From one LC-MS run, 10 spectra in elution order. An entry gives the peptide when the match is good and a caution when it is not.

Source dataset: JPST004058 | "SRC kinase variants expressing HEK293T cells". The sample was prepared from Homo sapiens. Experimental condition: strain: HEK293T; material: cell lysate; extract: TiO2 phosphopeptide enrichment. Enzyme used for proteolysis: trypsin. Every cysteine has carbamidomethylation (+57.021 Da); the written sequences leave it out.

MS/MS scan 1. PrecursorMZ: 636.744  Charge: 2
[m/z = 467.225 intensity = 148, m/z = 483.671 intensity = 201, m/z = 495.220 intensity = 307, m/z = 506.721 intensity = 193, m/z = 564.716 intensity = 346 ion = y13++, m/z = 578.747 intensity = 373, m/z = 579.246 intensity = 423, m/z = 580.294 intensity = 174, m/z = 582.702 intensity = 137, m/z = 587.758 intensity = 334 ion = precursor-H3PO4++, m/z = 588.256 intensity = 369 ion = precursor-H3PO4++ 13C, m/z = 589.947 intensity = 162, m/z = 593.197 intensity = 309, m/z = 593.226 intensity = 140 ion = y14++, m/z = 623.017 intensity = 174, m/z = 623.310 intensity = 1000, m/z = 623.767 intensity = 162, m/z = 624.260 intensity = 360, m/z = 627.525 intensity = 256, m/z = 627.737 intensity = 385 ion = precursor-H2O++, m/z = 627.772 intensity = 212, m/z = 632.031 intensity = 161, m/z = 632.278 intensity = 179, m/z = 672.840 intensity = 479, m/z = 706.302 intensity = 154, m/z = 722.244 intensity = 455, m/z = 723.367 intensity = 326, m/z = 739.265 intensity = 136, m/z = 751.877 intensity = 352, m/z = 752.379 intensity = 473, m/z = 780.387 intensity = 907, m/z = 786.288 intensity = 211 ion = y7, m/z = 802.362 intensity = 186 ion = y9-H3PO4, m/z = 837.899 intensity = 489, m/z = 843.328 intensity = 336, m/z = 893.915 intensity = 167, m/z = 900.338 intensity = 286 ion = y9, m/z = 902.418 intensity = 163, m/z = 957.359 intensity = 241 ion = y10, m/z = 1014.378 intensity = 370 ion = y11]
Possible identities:
  SGGGGGGGGSS[Phospho]WGGR (confidence 70%)
  SGGGGGGGGS[Phospho]SWGGR (confidence 25%)
The doubt is over which residue is modified.

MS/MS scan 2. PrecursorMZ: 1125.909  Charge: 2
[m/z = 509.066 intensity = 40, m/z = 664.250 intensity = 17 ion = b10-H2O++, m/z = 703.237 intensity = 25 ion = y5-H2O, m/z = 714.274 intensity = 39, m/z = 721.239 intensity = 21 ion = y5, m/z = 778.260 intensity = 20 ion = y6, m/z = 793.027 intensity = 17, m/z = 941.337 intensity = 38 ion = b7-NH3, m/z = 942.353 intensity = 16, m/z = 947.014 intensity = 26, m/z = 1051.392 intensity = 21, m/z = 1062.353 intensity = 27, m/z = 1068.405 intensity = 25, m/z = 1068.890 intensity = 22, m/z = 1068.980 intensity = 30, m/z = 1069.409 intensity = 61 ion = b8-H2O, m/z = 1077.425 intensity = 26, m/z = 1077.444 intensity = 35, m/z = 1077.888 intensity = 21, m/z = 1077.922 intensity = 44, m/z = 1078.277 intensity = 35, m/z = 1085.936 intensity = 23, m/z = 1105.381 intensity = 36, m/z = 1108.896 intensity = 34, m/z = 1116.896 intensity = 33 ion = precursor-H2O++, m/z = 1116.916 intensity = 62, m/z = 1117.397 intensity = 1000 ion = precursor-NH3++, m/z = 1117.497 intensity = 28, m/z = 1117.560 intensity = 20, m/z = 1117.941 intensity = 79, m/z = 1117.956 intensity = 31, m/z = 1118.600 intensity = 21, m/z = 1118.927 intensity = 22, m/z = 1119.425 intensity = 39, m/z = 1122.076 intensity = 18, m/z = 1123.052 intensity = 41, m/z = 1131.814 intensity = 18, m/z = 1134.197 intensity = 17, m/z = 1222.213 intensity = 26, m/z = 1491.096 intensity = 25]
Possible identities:
  QVTRDY[Phospho]DEEEQGY[Phospho]DSEK (confidence 45%)
  QVTRDY[Phospho]DEEEQGYDS[Phospho]EK (confidence 10%)
  QVT[Phospho]RDYDEEEQGY[Phospho]DSEK (confidence 5%)
The doubt is over which residue is modified.

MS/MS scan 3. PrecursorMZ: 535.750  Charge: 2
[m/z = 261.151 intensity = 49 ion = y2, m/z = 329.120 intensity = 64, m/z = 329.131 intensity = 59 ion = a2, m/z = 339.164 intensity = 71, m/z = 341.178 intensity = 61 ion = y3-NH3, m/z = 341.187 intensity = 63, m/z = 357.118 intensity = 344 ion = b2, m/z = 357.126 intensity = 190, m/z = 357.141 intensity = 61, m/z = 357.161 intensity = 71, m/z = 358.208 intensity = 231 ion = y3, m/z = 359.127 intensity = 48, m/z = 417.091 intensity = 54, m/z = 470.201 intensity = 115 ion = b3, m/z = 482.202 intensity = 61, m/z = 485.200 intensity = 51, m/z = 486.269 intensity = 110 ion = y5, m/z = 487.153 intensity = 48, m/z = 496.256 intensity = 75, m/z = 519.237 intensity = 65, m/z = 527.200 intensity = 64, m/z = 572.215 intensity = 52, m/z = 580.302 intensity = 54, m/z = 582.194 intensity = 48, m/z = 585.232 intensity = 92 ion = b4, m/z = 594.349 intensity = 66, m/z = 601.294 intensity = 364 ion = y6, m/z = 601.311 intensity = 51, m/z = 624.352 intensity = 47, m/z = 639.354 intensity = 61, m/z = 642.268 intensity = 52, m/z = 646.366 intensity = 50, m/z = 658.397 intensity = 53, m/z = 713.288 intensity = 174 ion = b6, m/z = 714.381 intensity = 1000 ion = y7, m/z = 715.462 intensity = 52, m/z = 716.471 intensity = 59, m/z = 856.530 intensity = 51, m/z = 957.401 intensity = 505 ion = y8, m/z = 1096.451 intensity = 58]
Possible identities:
  IY[Phospho]LDGAPNK (confidence 99%)
PTMs: phosphorylation on Y2

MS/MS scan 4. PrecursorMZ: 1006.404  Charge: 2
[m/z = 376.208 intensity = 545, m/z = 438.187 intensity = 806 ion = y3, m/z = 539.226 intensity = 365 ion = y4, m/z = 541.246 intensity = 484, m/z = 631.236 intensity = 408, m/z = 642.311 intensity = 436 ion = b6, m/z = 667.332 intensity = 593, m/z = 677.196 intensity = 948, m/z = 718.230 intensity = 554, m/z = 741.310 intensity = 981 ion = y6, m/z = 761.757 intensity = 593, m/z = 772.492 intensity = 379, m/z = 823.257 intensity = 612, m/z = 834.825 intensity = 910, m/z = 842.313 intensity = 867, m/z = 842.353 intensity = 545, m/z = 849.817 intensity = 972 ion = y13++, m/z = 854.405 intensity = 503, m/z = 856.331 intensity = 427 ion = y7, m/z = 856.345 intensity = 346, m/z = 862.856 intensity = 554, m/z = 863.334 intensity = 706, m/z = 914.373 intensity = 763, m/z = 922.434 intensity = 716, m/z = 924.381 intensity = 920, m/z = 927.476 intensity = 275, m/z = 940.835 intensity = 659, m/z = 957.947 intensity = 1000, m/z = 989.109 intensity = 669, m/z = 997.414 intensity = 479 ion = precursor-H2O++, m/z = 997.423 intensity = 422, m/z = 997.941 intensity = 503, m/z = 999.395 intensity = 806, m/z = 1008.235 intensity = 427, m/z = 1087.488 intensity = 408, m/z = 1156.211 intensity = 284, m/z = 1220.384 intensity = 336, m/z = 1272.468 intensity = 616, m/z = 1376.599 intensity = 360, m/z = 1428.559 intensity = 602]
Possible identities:
  LAEQAERY[Phospho]DDMATCMK (confidence 90%)
PTMs: phosphorylation on Y8

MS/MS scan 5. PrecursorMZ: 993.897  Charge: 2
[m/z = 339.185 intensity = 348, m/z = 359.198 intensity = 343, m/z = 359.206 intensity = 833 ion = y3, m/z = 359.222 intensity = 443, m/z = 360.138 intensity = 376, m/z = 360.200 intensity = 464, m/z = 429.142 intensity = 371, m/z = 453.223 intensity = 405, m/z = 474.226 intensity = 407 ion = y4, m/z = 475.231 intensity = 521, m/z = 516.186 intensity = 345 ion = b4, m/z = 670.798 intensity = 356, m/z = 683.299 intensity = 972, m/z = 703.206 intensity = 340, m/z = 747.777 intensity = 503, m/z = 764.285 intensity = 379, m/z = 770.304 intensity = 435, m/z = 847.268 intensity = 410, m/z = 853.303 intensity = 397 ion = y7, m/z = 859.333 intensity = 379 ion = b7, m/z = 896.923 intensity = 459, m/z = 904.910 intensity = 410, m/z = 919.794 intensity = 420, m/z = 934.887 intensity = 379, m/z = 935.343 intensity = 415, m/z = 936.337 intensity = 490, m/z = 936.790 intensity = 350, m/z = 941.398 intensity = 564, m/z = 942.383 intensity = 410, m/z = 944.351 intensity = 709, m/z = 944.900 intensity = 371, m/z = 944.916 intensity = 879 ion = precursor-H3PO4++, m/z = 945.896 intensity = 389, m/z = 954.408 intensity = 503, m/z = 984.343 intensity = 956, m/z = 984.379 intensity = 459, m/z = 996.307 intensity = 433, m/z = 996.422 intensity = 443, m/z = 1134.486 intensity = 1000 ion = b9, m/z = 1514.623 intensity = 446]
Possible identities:
  SGKY[Phospho]DLDFKS[Phospho]PDDPSR (confidence 85%)
PTMs: phosphorylation on Y4 and phosphorylation on S10

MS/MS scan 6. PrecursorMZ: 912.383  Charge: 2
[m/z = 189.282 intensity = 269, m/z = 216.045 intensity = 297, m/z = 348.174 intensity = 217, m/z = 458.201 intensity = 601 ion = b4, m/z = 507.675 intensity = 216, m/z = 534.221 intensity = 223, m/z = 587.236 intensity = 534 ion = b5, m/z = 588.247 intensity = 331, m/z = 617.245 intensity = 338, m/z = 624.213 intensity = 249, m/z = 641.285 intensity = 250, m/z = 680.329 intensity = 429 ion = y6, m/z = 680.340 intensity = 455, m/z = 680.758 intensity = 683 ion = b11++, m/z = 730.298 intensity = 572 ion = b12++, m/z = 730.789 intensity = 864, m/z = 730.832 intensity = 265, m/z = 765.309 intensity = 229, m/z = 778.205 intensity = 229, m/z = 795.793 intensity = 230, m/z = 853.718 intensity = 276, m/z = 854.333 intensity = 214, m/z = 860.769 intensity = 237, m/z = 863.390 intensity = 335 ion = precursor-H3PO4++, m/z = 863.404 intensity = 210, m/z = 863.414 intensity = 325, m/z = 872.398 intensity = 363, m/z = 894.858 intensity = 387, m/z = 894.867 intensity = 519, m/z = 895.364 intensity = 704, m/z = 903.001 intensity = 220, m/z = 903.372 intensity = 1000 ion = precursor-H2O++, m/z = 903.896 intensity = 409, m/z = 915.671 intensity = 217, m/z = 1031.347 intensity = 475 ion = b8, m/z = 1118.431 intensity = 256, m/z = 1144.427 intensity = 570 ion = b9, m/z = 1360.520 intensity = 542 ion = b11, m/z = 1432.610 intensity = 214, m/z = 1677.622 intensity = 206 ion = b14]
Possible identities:
  GREDESY[Phospho]NISEVMSK (confidence 99%)
PTMs: phosphorylation on Y7

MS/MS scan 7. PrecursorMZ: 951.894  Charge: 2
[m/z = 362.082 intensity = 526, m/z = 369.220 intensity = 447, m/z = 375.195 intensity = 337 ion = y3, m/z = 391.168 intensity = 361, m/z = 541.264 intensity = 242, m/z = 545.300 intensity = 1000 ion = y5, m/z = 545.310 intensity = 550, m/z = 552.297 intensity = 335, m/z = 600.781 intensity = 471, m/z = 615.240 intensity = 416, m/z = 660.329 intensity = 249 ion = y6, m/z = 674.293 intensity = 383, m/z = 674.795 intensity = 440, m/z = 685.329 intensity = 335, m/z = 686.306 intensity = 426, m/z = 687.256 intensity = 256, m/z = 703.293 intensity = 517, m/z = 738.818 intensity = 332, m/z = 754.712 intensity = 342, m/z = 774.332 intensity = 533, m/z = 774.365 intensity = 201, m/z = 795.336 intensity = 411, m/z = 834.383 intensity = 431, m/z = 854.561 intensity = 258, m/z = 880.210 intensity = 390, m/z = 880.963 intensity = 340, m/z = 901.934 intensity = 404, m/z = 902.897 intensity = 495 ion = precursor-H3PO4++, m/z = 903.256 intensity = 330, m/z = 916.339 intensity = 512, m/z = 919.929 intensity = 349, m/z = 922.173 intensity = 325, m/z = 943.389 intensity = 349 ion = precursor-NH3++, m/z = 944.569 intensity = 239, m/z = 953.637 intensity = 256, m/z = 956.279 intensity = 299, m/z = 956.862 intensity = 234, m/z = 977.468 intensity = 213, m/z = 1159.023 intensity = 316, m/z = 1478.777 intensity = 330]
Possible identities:
  Y[Phospho]LAEKY[Phospho]EWDVAEAR (confidence 60%)

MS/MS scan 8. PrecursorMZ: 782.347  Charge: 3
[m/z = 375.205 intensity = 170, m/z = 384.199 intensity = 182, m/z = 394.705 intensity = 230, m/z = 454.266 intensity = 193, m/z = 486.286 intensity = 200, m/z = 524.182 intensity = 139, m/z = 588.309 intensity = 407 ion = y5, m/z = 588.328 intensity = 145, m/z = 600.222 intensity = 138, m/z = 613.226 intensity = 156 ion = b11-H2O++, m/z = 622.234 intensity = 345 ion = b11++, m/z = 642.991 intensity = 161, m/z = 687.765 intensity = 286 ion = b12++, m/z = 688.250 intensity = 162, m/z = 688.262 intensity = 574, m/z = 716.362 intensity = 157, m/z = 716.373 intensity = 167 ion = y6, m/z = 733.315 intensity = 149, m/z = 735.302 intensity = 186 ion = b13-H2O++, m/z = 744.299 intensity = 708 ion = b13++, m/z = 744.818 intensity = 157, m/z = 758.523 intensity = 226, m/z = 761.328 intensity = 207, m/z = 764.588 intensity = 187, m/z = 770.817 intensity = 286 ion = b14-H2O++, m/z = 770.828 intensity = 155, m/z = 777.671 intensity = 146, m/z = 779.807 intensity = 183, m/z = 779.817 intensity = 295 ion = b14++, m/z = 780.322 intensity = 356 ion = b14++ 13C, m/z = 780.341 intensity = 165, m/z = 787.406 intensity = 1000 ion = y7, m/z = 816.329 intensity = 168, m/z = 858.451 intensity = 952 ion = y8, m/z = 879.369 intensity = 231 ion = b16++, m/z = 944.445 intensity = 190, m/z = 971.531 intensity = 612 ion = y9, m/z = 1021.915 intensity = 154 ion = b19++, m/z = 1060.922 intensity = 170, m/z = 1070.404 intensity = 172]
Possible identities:
  ADRDESSPY[Phospho]AAMLAAQDVAQR (confidence 75%)
  ADRDESS[Phospho]PYAAMLAAQDVAQR (confidence 10%)
The doubt is over which residue is modified.

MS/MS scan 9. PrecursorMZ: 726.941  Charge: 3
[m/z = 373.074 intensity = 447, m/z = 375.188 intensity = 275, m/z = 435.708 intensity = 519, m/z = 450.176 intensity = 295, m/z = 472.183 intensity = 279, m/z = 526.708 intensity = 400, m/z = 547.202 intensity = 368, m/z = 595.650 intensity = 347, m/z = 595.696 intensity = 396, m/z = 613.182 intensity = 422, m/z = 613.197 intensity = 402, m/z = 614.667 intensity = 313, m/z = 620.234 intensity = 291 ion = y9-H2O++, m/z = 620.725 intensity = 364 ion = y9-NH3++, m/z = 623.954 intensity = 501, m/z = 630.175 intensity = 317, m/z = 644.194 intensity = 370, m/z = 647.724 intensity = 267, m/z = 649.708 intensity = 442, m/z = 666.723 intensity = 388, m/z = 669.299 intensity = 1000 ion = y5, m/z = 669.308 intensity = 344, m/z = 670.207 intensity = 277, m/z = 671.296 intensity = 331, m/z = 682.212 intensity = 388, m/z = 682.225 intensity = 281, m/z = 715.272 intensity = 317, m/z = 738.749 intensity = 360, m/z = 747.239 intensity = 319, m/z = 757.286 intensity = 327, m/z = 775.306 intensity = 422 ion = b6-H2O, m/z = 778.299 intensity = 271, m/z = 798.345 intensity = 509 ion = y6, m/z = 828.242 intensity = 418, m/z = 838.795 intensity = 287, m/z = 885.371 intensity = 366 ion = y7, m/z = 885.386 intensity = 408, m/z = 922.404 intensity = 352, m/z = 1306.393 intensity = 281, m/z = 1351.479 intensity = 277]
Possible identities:
  WDFDTQEEY[Phospho]SEYMNNK (confidence 50%)
  WDFDT[Phospho]QEEYSEYMNNK (confidence 5%)
The doubt is over which residue is modified.

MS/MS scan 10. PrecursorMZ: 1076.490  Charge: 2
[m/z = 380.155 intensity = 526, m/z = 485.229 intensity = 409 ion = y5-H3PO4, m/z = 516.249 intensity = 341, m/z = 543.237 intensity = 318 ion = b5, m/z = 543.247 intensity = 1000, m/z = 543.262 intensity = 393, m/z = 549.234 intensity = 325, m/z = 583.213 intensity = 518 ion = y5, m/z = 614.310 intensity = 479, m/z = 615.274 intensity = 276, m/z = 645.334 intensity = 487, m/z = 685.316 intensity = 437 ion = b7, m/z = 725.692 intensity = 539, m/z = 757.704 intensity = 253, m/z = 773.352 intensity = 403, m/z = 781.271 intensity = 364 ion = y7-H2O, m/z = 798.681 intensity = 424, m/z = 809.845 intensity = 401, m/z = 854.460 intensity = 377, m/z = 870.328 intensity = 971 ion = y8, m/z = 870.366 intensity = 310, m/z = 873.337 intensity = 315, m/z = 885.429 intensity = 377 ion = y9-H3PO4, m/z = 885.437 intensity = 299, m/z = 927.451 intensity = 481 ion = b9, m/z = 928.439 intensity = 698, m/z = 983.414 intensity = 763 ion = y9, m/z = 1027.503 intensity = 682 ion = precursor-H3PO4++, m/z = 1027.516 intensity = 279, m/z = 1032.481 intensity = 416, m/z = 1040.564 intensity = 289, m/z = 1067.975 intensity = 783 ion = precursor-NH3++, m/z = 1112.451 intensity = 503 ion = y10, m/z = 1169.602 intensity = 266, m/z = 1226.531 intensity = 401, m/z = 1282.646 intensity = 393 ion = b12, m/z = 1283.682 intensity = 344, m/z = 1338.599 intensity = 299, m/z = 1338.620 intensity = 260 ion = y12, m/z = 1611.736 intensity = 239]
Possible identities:
  EDAQVAAEILEIADTPS[Phospho]GDK (confidence 85%)
PTMs: phosphorylation on S17